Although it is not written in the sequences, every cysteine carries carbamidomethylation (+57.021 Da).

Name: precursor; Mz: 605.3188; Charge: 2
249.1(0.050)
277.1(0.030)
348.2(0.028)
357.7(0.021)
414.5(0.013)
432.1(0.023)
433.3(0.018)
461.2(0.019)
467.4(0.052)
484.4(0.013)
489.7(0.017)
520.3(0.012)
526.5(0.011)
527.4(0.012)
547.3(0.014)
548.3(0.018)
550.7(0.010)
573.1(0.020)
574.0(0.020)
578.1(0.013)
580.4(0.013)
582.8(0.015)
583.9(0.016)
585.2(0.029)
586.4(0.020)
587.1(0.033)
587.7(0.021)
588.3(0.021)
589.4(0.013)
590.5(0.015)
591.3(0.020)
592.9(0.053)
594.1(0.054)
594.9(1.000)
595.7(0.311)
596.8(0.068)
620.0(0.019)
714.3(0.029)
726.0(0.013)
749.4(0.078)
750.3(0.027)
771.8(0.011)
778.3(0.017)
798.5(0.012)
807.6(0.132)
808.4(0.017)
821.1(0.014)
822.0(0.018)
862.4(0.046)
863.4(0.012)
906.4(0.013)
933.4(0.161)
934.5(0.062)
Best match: YIAIM[+15.9949]GLQER (prob. 99%)
Formula: C53H88N14O16S
Intensity explained: 21%
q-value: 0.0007
Measured neutral mass: 1208.623 Da
Stretches of unproven order: Y1-I2, M5-L7, Q8-R10
Fragment annotation: 933.4 = y(8)+ | 749.4 = y(6)+ | 934.5 = y(8)+ M+1 | 467.4 = y(8)++ | 249.1 = a(2)+ | 862.4 = y(7)+ | 277.1 = b(2)+ | 585.2 = y(5)-NH3+ | 348.2 = b(3)+ | 750.3 = y(6)+ M+1 | 432.1 = y(3)+ | 863.4 = y(7)+ M+1

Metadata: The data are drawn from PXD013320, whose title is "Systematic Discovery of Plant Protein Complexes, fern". Species sampled: Ceratopteris richardii. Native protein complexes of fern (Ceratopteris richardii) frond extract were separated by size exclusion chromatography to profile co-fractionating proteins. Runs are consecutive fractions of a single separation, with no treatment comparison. Proteins were cut into peptides with trypsin. Measured on Orbitrap Fusion. Fragment m/z values are accurate only to about 0.5.